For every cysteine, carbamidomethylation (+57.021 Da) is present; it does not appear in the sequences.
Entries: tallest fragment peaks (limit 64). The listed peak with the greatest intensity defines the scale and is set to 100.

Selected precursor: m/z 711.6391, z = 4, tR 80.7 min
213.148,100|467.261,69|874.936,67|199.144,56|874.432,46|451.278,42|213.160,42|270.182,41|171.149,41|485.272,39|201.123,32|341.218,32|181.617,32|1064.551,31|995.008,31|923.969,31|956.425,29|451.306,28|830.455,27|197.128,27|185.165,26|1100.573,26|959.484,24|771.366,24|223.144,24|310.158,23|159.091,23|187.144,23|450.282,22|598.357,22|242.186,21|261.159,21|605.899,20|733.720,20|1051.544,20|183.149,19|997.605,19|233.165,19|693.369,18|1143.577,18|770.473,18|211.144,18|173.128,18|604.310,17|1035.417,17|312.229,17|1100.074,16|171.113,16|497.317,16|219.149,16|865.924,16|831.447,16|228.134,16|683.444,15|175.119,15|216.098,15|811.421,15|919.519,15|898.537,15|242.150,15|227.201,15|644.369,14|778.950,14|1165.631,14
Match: VVLFVSPLAAVGGVITYAKYDDDFRK (confidence 0.90)
Precursor mass error: +0.1 ppm; Explained intensity: 33%; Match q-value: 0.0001; Protein: MICOS complex subunit Mic60 (Mitofilin, P91928); Observed mass: 2842.527 Da
Identified fragments: 874.936 y15++ M+1; 199.144 b2; 874.432 y15++; 270.182 GVI internal; 171.149 a2; 995.008 y18++; 923.969 y16++; 1100.573 y20++ M+1; 959.484 y17++; 450.282 y3; 733.720 y20+++; 1051.544 y19++; 997.605 b10; 1143.577 y21++; 312.229 b3; 1100.074 y20++; 865.924 y15-NH3++; 228.134 AVG internal; 242.150 AAV internal

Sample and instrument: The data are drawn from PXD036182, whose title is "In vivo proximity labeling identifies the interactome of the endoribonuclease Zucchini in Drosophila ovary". Origin (species): Drosophila melanogaster. Sample conditions: material: ovary; genotype: transgenic Zucchini-TurboID; treatment: bait: Zucchini-TurboID; extract: streptavidin-enriched biotinylated peptides. Protease for the digest: trypsin. Fragmentation by HCD; spectra measured on Orbitrap Eclipse.